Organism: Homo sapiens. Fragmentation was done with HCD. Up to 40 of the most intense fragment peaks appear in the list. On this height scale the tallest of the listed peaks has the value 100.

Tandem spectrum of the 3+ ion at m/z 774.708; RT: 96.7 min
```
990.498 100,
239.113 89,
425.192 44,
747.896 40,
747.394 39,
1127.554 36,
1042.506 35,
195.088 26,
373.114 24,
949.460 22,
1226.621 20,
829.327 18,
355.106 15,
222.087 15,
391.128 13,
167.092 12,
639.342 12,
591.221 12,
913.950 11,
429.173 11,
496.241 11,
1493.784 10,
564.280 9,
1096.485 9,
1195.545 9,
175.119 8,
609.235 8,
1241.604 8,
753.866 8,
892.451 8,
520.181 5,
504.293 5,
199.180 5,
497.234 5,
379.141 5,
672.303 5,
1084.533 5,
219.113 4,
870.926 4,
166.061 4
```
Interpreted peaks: 990.498 -> y9, 239.113 -> b2, 425.192 -> b3, 747.896 -> y14^2+ isotope, 747.394 -> y14^2+, 1127.554 -> y10, 1042.506 -> y19^2+, 949.460 -> y18^2+, 1226.621 -> y11, 829.327 -> b7, 913.950 -> y17^2+, 1493.784 -> y14, 564.280 -> y10^2+, 1096.485 -> b10, 1195.545 -> b11, 175.119 -> y1, 504.293 -> internal PAVVH
Assignment: THWASMDPAVVHPELNGAAYR, fairly high, 90%
Chemical formula: C103H152N30O30S | Backbone bonds with an ion: 8 of 20 | Taxon: Homo sapiens | Precursor neutral mass: 2321.102 Da